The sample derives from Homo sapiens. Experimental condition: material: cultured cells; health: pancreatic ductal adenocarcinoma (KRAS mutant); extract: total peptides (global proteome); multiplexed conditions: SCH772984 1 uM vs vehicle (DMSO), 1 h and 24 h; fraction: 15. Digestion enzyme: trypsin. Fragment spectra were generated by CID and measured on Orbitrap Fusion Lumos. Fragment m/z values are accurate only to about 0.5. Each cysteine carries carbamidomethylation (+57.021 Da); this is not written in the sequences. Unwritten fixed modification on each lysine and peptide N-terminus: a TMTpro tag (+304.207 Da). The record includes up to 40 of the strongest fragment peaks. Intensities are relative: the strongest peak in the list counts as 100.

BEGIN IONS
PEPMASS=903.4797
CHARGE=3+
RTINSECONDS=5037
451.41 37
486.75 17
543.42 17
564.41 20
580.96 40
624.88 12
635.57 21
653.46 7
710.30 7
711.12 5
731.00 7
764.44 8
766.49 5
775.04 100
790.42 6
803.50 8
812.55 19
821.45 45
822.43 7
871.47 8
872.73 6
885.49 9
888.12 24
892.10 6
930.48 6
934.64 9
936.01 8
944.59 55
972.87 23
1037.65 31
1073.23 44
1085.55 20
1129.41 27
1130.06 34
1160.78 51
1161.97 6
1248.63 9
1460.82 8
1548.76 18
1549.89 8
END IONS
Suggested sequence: HIDCAAIYGNEPEIGEALK [99%]
Theoretical neutral mass: 2707.4136 Da; Share of listed intensity explained: 87%; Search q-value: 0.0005; Protein match: Aldo-keto reductase family 1 member A1 (AKR1A1, P14550); Location: 43-61; Measured neutral mass: 2707.417 Da; Order not shown by the fragments: H1-A6, P12-E13
Annotation:
ion	m/z
y1	451.41
b6++	486.75
b7++	543.42
y2	564.41
y8++	580.96
b8++	624.88
y3	635.57
b9++	653.46
b10++	710.30
y11++	731.00
y4	764.44
b11++	775.04
y12++ or b4-H2O	812.55
y5	821.45
y5 isotope	822.43
b13++	888.12
y6	934.64
b14++	944.59
b15++	972.87
b16++	1037.65
b17++	1073.23
b7	1085.55
b18++	1129.41
y8	1160.78
y8 isotope	1161.97
b8	1248.63
y11	1460.82
b11	1548.76
b11 isotope	1549.89